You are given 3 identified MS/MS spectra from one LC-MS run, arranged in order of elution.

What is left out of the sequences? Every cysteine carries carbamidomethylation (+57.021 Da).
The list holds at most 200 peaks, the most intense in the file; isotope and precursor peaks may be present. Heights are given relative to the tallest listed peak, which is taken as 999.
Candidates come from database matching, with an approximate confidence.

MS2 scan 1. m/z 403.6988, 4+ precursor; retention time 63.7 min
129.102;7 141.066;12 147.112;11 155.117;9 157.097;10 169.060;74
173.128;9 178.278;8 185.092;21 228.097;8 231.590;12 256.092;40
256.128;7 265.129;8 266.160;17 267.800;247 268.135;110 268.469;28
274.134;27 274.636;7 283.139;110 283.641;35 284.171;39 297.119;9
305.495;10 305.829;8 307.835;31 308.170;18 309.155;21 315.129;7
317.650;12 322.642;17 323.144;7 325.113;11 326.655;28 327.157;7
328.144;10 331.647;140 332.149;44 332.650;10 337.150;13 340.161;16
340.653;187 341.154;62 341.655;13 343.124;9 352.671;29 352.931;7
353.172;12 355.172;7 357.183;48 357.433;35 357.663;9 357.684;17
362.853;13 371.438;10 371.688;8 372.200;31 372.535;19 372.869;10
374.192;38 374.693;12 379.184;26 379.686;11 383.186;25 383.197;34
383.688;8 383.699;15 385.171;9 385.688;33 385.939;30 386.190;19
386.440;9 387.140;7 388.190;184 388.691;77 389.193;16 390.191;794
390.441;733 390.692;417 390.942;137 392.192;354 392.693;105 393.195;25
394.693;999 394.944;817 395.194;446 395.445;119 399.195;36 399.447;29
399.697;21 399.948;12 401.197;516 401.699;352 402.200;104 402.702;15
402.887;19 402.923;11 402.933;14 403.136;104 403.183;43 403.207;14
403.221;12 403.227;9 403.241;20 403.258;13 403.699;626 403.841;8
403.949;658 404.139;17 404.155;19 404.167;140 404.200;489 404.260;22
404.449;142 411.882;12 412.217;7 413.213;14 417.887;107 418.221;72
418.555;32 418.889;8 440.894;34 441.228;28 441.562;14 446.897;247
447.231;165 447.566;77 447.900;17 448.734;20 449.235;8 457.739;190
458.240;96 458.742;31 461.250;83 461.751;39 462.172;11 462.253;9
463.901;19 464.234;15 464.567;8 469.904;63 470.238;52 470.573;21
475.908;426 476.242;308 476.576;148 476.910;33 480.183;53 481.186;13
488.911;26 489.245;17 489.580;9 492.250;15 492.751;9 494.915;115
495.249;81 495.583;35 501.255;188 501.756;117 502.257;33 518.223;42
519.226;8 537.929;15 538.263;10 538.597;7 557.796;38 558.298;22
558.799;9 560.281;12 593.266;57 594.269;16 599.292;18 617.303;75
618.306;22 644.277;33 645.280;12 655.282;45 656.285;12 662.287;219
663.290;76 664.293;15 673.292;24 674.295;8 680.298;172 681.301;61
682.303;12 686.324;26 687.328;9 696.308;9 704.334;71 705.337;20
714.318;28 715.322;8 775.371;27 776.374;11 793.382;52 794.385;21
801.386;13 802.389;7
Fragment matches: p^4+ isotope 403.949, p^4+ 403.699, y7^2+ 401.197, y13^3+ 475.908, y7-H2O^2+ 392.192, y7^2+ isotope 401.699, y13^3+ isotope 476.242, y12^3+ 446.897, y7^3+ 267.800, y8^2+ 457.739, y9^2+ 501.255, b7-H2O^2+ 340.653, b7-H2O 680.298, y12^3+ isotope 447.231, y13^3+ 2nd isotope 476.576, y9^2+ isotope 501.756, y14^3+ 494.915, y7^3+ isotope 268.135, y11^3+ 417.887, y7-H2O^2+ isotope 392.693, y7^2+ 2nd isotope 402.200, y8^2+ isotope 458.240, y14^3+ isotope 495.249, y12^3+ 2nd isotope 447.566, y5 617.303, b2-H2O 169.060, y11^3+ isotope 418.221, y6 704.334, b7-H2O^2+ isotope 341.154, b7-H2O isotope 681.301, b6-H2O 593.266, b5-H2O 480.183, b8-H2O 793.382, y13^4+ 357.183, internal-PSGFEH 655.282, internal-PSGFE 518.223, b3-H2O 256.092, y2 284.171, y10^2+ 557.796, p-H2O^4+ 399.195, y13^4+ isotope 357.433, y14^3+ 2nd isotope 495.583, y9^2+ 2nd isotope 502.257, y13^3+ 3rd isotope 476.910, y11^3+ 2nd isotope 418.555, y10^3+ 372.200, y8^2+ 2nd isotope 458.742, y6^2+ 352.671, p-H2O^4+ isotope 399.447, y7^3+ 2nd isotope 268.469, y6-H2O 686.324, y7-H2O^2+ 2nd isotope 393.195, y5 isotope 618.306, y10^2+ isotope 558.298, b8-H2O isotope 794.385, p-H2O^4+ 2nd isotope 399.697, internal-PS 185.092, y5^2+ 309.155, y8-H2O^2+ 448.734, y6 isotope 705.337, y10^3+ isotope 372.535, y5-H2O 599.292, y2-H2O 266.160, y13^4+ 2nd isotope 357.684, y12^3+ 3rd isotope 447.900, b6-H2O isotope 594.269, p^3+ 537.929, y9-H2O^2+ 492.250, y7^2+ 3rd isotope 402.702, y3 413.213, b7-H2O^2+ 2nd isotope 341.655, y7 801.386, b5-H2O isotope 481.186, b7-H2O 2nd isotope 682.303, p-H2O^4+ 3rd isotope 399.948, internal-PSGFEH isotope 656.285, y4 560.281, y6^2+ isotope 353.172, y1 147.112, y8^3+ 305.495, y14^4+ 371.438, internal-PS-CO 157.097, y10^3+ 2nd isotope 372.869, p^3+ isotope 538.263, y9-H2O^2+ isotope 492.751, y10^2+ 2nd isotope 558.799, b4-H2O 343.124, y6-H2O isotope 687.328, internal-PSGFE isotope 519.226, y14^4+ isotope 371.688, y8-H2O^2+ isotope 449.235, y8^3+ isotope 305.829, y11^3+ 3rd isotope 418.889, y1-H2O 129.102, p^3+ 2nd isotope 538.597, y7 isotope 802.389
Ranking:
1) EGSSHISLPSGFEHK, probability 99%
Precursor error: -1.7 ppm
Matched intensity: 49%
Species: Mus musculus
Measured neutral mass: 1610.766 Da
Order not fixed by the main ion series: none

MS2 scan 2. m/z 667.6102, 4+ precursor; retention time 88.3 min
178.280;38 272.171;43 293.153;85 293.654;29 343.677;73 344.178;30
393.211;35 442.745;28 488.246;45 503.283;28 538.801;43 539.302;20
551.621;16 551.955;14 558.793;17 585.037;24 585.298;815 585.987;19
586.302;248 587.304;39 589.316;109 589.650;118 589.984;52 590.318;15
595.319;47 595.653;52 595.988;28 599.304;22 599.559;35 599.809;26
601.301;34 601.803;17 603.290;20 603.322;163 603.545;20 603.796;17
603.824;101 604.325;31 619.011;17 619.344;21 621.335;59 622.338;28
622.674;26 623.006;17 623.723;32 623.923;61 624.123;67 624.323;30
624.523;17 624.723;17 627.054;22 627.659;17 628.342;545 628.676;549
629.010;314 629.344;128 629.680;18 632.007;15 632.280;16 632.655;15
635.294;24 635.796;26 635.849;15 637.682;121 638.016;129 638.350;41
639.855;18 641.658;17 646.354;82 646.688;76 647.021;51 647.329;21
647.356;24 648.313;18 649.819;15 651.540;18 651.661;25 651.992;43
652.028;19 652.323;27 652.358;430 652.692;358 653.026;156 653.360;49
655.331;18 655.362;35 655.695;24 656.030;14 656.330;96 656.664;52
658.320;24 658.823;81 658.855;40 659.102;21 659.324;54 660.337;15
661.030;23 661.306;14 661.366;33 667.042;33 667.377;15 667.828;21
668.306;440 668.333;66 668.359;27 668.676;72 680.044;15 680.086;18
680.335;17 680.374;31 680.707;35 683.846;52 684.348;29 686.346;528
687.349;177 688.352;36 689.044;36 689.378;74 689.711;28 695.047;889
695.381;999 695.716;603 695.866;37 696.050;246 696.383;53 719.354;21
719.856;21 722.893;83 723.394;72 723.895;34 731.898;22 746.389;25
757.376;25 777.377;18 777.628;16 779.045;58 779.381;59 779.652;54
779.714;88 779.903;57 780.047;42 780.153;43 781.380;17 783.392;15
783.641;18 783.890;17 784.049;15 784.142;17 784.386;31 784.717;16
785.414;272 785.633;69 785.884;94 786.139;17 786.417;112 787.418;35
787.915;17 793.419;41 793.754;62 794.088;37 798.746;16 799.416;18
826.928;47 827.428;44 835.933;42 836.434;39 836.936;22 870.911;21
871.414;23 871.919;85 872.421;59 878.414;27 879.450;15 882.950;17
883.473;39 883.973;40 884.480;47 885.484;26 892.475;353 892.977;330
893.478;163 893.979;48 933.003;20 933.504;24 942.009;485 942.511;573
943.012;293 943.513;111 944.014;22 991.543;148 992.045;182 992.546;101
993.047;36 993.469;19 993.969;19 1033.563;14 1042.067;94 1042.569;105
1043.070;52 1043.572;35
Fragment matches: b20^3+ isotope 695.381, b20^3+ 695.047, y5 585.298, b20^3+ 2nd isotope 695.716, b18^2+ isotope 942.511, b18^3+ isotope 628.676, b18^3+ 628.342, y6 686.346, b18^2+ 942.009, b17^2+ 892.475, b17^2+ isotope 892.977, b18^3+ 2nd isotope 629.010, b18^2+ 2nd isotope 943.012, y7 785.414, y5 isotope 586.302, b20^3+ 3rd isotope 696.050, b19^2+ isotope 992.045, y6 isotope 687.349, b17^2+ 2nd isotope 893.478, b11^2+ 603.322, b19^2+ 991.543, b18^3+ 3rd isotope 629.344, b18^2+ 3rd isotope 943.513, b20^2+ isotope 1042.569, b11^2+ isotope 603.824, b19^2+ 2nd isotope 992.546, b20^2+ 1042.067, y5^2+ 293.153, y14-H2O^2+ 722.893, y6^2+ 343.677, y14-H2O^2+ isotope 723.394, b20^2+ 2nd isotope 1043.070, b17^3+ isotope 595.653, b17^2+ 3rd isotope 893.979, b17^3+ 595.319, b16-H2O^2+ 826.928, b17-H2O^2+ 2nd isotope 884.480, y4 488.246, b16-H2O^2+ isotope 827.428, b10^2+ 538.801, y2 272.171, b16^2+ 835.933, b17-H2O^2+ isotope 883.973, b17-H2O^2+ 883.473, b16^2+ isotope 836.434, y5 2nd isotope 587.304, b19^2+ 3rd isotope 993.047, y6 2nd isotope 688.352, y7^2+ 393.211, b20^2+ 3rd isotope 1043.572, y14-H2O^2+ 2nd isotope 723.895, b19^3+ 661.366, b11^2+ 2nd isotope 604.325, y6^2+ isotope 344.178, y5^2+ isotope 293.654, y8^2+ 442.745, b9^2+ 503.283, b17^3+ 2nd isotope 595.988, b18-H2O^2+ isotope 933.504, y14^2+ 731.898, b16^2+ 2nd isotope 836.936, b18-H2O^2+ 933.003, b10^2+ isotope 539.302, b23^3+ 799.416, y12^2+ 639.855, b20-NH3^2+ 1033.563
Ranking:
1) HRGLLATQQAEPSPPSIVVTPSEPR, probability 90%
Precursor error: -0.9 ppm
Matched intensity: 65%
Species: Mus musculus
Measured neutral mass: 2666.412 Da
Order not fixed by the main ion series: H1-Q9, P12-S13, P14-S16, S22-E23, P24-R25

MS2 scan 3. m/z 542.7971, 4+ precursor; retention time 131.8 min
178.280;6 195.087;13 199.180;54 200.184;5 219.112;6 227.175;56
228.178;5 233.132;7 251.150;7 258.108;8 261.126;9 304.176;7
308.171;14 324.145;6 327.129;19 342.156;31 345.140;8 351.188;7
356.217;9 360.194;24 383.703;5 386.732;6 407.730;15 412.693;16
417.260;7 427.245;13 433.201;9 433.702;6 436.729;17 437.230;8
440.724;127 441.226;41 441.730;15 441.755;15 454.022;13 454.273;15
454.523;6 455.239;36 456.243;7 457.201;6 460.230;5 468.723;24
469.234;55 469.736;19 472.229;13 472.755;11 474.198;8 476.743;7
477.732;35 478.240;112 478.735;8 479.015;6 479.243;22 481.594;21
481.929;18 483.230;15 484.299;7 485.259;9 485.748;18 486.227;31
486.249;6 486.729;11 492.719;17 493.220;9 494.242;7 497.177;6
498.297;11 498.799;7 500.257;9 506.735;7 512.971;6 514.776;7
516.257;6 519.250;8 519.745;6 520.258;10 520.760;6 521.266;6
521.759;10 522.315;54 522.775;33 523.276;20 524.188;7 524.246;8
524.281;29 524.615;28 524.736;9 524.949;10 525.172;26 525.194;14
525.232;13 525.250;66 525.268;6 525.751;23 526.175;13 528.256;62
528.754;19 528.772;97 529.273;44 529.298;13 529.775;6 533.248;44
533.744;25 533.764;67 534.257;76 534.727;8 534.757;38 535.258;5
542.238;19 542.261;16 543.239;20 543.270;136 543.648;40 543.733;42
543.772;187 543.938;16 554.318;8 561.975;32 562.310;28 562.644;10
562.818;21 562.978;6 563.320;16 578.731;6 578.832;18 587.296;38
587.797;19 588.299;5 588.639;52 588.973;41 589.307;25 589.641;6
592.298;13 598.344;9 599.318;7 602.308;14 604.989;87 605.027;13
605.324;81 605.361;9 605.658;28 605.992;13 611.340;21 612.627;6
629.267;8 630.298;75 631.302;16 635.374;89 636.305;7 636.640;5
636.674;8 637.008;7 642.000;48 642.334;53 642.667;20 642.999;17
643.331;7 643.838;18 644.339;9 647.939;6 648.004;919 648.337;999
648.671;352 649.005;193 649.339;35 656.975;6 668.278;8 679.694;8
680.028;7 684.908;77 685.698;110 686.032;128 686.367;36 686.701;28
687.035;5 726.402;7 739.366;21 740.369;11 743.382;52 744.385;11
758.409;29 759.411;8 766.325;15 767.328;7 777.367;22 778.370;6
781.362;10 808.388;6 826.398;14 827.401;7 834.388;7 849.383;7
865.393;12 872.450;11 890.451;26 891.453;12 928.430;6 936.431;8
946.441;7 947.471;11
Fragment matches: y16^3+ isotope 648.337, y16^3+ 648.004, y16^3+ 2nd isotope 648.671, y16^3+ 3rd isotope 649.005, y17^3+ isotope 686.032, y17^3+ 685.698, y15^3+ 604.989, y15^3+ isotope 605.324, b2 227.175, a2 199.180, y10^2+ 587.296, y17^3+ 2nd isotope 686.367, y9^2+ 522.775, y14^3+ 561.975, y13^3+ 524.281, y15^3+ 2nd isotope 605.658, y17^3+ 3rd isotope 686.701, y14^3+ isotope 562.310, y13^3+ isotope 524.615, b9^2+ 562.818, y12^3+ 481.594, y9^2+ isotope 523.276, y10^2+ isotope 587.797, y12^3+ isotope 481.929, y11^2+ 643.838, b9^2+ isotope 563.320, y7^2+ 407.730, b7^2+ 441.755, y15^3+ 3rd isotope 605.992, b8^2+ 498.297, y14^3+ 2nd isotope 562.644, y13^3+ 2nd isotope 524.949, b3 356.217, b5 598.344, y11^2+ isotope 644.339, b4 485.259, y6^2+ 351.188, b6 726.402, b8^2+ isotope 498.799, y14^3+ 3rd isotope 562.978, y10^2+ 2nd isotope 588.299, b2 isotope 228.178, a2 isotope 200.184
Ranking:
1) LLEELQRLETELGRPSER, probability 99%
Precursor error: -0.2 ppm
Matched intensity: 51%
Species: Mus musculus
Measured neutral mass: 2167.159 Da
Order not fixed by the main ion series: T10-E11, G13-R18

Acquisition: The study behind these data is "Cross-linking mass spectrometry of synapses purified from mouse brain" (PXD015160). Sample from Mus musculus. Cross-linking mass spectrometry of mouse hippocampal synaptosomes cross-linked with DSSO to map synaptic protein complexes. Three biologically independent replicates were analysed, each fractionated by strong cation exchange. Synaptosomes cross-linked with 1 mM DSSO, urea denaturation, DTT/iodoacetamide, Lys-C and trypsin digestion, C18 desalting, SCX fractionation; C18 reversed-phase LC, Orbitrap Fusion CID-MS2-MS3-ETD-MS2. The sample: material: hippocampal synaptosomes; treatment: DSSO cross-linking. Cleavage enzyme: trypsin. These are CID spectra acquired on LTQ Orbitrap.